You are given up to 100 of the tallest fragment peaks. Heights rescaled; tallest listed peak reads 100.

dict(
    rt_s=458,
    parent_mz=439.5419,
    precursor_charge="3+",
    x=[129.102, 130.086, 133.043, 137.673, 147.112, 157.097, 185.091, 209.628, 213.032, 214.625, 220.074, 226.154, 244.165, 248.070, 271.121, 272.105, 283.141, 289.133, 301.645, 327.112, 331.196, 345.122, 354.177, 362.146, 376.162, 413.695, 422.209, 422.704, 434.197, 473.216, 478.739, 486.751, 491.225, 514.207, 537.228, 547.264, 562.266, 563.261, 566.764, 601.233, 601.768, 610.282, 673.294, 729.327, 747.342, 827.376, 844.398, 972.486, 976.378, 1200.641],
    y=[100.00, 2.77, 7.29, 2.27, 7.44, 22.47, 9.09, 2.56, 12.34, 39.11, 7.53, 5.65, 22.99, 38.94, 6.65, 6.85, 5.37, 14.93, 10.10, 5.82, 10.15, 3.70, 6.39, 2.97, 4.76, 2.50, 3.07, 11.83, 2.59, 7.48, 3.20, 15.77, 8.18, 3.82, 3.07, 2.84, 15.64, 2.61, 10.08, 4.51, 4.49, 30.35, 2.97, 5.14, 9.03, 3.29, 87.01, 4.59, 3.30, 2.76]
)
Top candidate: PSC[Carbamidomethyl]KPGQAC[Carbamidomethyl]SPK
Confidence in the match: 0.99
Modifications: carbamidomethylation on C3 and carbamidomethylation on C9 | Calculated monoisotopic mass: 1315.6013 Da | Error: +2.0 ppm | Matched intensity: 82% | Cleavages seen: 10 of 11 | Protein match: Mucin-2 (Fcgbpl1, E9PVG8) | Protein's organism: Mus musculus | Observed mass: 1315.604 Da | Residues the ladder does not order: G6-Q7
Peaks accounted for:
- 129.102: y1-H2O
- 130.086: y1-NH3
- 133.043: C(cam) immonium
- 147.112: y1
- 157.097: a2
- 185.091: b2
- 220.074: int. SC[Carbamidomethyl]-CO
- 226.154: y2-H2O
- 244.165: y2
- 248.070: int. SC[Carbamidomethyl]
- 283.141: int. PGQ
- 289.133: int. C[Carbamidomethyl]K
- 327.112: b3-H2O
- 331.196: y3
- 345.122: b3
- 354.177: int. PGQA
- 376.162: int. SC[Carbamidomethyl]K
- 413.695: b8 2+
- 422.704: y8 2+
- 473.216: b4
- 486.751: y9 2+
- 491.225: y4
- 514.207: int. PGQAC[Carbamidomethyl]
- 537.228: b10 2+
- 562.266: y5
- 566.764: y10 2+
- 601.768: y11-NH3 2+
- 610.282: y11 2+
- 673.294: y6-NH3
- 729.327: y7-H2O
- 747.342: y7
- 827.376: y8-NH3
- 844.398: y8
- 972.486: y9

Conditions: The sample is from Mus musculus. Recorded for this sample: material: prostate tissue small extracellular vesicles; extract: ultracentrifugation with iodixanol density cushion. Proteins were subjected to digestion with trypsin. How were the spectra acquired? On Q Exactive HF, using HCD.